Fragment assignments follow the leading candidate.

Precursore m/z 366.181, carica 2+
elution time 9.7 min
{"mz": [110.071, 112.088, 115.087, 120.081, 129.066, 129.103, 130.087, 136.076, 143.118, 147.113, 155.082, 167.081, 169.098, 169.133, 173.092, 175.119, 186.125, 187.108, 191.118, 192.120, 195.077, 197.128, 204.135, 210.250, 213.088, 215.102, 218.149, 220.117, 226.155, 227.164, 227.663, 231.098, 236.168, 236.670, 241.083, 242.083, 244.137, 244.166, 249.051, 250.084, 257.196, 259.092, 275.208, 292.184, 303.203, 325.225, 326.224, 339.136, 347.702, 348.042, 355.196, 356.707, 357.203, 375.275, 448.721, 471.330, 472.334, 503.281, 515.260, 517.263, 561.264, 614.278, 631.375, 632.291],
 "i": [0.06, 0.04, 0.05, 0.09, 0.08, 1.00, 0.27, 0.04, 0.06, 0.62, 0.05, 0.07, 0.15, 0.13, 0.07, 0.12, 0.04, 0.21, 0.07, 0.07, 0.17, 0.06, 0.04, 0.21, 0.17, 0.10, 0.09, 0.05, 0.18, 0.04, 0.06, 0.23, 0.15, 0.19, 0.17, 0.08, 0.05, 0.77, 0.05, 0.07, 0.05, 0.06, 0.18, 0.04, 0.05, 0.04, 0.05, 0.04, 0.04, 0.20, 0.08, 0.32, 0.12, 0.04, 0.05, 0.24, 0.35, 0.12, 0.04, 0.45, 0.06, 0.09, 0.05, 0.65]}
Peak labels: 129.10: y1-18, 244.17: y2, 632.29: y6, 147.11: y1, 517.26: y5, 130.09: y1-17, 187.11: a2, 226.16: y2-18, 215.10: b2, 614.28: y6-18, 355.20: y3-18
Interpretation: VDGSEPK
How sure: probable
PTMs: none; Theoretical neutral mass: 730.3497 Da; Backbone bonds with an ion: 4 of 6; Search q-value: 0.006; Protein: Lysine--tRNA ligase (KARS1, Q15046); Protein's organism: Homo sapiens; Residues whose order the peaks leave open: G3-E5

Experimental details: The sample was sourced from Homo sapiens. Protease: trypsin. MS2 spectra: HCD, acquired on LTQ Orbitrap.